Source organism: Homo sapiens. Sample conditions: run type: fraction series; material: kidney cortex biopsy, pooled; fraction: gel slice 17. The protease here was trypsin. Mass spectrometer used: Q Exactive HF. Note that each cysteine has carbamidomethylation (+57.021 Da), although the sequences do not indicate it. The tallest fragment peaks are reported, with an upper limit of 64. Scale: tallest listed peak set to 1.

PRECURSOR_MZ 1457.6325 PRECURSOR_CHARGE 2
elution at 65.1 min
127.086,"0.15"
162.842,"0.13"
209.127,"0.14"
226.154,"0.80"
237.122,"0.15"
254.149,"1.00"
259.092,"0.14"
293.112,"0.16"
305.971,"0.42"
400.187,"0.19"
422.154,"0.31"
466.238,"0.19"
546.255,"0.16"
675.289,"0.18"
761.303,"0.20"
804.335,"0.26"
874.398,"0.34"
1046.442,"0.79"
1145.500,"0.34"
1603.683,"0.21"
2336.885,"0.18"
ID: (+26)-QVYEEEYGSSLEDDVVGDTSGYYQR (about even)
Labelled peaks: {"a1+": 127.09, "a2+": 226.15, "b2-NH3+": 237.12, "b2+": 254.15, "internal-EE": 259.09, "internal-YE": 293.11, "b3-NH3+": 400.19, "internal-YEE": 422.15, "y3+": 466.24, "b4+": 546.26, "b5+": 675.29, "b6+": 804.34, "y7+": 874.40, "y9+": 1046.44, "y10+": 1145.50, "y14+": 1603.68}